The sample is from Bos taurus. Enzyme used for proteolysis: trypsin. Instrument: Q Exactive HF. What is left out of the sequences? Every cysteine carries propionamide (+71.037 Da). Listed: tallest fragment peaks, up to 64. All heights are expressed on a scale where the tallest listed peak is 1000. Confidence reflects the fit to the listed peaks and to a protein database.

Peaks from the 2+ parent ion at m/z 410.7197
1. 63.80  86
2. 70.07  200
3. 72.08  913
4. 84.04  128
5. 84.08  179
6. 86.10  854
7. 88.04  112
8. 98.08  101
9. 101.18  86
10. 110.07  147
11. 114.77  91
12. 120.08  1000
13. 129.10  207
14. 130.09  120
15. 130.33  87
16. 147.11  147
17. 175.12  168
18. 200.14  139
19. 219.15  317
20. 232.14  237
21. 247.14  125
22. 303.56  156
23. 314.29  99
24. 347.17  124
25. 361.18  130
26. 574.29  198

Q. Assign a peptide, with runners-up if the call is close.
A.
- VFNLDGR	almost certain

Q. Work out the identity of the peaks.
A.
imm. V 72.08
imm. L/I 86.10
imm. D 88.04
imm. F 120.08
y1 175.12
a2 219.15
y2 232.14
b2 247.14
y3 347.17
b3 361.18
y5 574.29

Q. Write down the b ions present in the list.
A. b2 and b3.

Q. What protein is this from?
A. tRNA (guanine(37)-N(1))-methyltransferase (TRMT5, Q3MHN8), residues 349 to 355.